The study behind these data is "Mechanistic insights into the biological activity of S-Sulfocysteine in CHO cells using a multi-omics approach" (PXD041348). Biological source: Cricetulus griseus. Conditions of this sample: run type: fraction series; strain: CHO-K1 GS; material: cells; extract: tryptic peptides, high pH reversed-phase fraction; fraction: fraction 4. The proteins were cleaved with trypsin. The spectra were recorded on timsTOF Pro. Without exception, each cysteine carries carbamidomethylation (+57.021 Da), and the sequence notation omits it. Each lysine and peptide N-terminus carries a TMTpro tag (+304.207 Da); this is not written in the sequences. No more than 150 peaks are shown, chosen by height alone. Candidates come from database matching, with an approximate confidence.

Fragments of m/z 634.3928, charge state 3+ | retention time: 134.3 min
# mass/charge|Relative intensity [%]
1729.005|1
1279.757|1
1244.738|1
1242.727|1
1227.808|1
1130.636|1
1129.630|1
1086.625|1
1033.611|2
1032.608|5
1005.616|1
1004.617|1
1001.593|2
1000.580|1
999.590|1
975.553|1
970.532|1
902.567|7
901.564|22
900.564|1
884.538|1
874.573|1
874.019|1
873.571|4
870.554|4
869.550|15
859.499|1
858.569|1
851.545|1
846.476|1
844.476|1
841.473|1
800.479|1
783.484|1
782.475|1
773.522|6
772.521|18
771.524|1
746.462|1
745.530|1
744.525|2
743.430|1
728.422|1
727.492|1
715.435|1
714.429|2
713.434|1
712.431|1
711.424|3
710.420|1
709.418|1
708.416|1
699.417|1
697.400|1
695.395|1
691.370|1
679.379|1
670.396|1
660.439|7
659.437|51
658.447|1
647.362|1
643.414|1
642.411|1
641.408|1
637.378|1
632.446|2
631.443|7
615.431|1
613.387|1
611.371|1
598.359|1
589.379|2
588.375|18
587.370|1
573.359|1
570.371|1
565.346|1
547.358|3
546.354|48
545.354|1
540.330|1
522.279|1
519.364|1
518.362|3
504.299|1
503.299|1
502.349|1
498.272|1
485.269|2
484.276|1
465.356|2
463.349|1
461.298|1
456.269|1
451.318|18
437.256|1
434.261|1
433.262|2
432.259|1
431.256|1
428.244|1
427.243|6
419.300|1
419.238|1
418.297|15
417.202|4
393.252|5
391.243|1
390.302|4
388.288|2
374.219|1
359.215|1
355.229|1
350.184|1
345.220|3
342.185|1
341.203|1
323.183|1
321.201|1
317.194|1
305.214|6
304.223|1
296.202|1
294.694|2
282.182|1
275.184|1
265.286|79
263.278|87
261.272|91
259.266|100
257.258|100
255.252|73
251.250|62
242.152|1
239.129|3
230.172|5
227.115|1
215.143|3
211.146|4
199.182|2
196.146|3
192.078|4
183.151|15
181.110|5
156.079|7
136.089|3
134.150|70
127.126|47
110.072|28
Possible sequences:
1. LQILEMPLAHK - very strong
Modifications: only the fixed ones; Formula: C75[13C]14H151N17[15N]4O21S; Cleavages seen: 8 of 10; Precursor neutral mass: 1900.157 Da; Residues whose order the peaks leave open: P7-A9
Annotated peaks: 110.072 imm H, 127.126 tag reporter, 134.150 tag reporter, 282.182 int(PLA), 294.694 y2++, 305.214 cleaved tag, 342.185 int(MPL), 390.302 a1, 418.297 b1, 419.238 int(PLAH), 419.300 b1 13C, 451.318 y1, 484.276 int(QILE), 518.362 a2, 519.364 a2 13C, 546.354 b2, 547.358 b2 13C, 588.375 y2, 589.379 y2 13C, 631.443 a3, 632.446 a3 13C, 659.437 b3, 660.439 b3 13C, 744.525 a4, 745.530 a4 13C, 772.521 b4, 773.522 b4 13C, 869.550 y5, 870.554 y5 13C, 873.571 a5, 874.573 a5 13C, 884.538 b5-NH3, 901.564 b5, 902.567 b5 13C, 1000.580 y6, 1032.608 b6, 1033.611 b6 13C, 1129.630 y7